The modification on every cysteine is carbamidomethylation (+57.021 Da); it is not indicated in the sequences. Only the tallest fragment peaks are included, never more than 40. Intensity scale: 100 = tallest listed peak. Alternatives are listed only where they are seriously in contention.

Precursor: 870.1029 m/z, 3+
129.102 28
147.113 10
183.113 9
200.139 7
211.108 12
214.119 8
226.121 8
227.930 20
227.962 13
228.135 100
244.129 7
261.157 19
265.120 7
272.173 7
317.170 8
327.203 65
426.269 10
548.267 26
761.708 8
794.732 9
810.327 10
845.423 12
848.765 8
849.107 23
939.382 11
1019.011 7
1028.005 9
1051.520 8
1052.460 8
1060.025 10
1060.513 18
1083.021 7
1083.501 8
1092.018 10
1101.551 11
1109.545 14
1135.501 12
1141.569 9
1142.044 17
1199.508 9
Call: LNVVEQEKIDKLM[+15.9949]IEM[+15.9949]DGTENK [0.90]
Formula: C109H186N28O41S2
Monoisotopic mass: 2607.2772 Da
Backbone bonds with an ion: 10 of 21
Protein match: phosphopyruvate hydratase (Eno1, G5C546)
Protein's organism: Heterocephalus glaber
Peak annotations: b2 = 228.135, b3 = 327.203, y1-H2O = 129.102, y5 = 548.267, precursor-CH4SO+++ M+1 = 849.107, y2 = 261.157, y19-CH4SO++ = 1109.545, y10-CH4SO = 1135.501, b2-NH3 = 211.108, y8 = 939.382, b19-NH3++ = 1101.551, b4 = 426.269, y1 = 147.113, y18++ = 1092.018, y18-CH4SO++ = 1060.025, y7 = 810.327, y19++ = 1141.569, y10 = 1199.508, precursor-CH4SO+++ = 848.765, internal-NV = 214.119, y18-NH3++ = 1083.501, y9 = 1052.460, y18-H2O++ = 1083.021, a2 = 200.139, y2-NH3 = 244.129

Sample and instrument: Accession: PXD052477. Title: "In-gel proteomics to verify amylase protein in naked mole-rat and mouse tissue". The study's record names Mus musculus and Heterocephalus glaber. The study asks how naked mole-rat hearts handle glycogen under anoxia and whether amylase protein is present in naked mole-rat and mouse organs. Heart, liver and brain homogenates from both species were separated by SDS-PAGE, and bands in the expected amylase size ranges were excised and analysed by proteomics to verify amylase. Tissue homogenized in RIPA, SDS-PAGE, gel bands (22-65 kDa) excised, reduced, alkylated, trypsin digested, StageTip cleanup; nanoLC C18 on Orbitrap Exploris 480 with FAIMS (-40/-60 V), DDA top 12. Recorded for this sample: extract: in-gel tryptic digest. Peptides were generated by digestion with trypsin. Spectra were acquired by HCD fragmentation; the instrument was Orbitrap Exploris 480.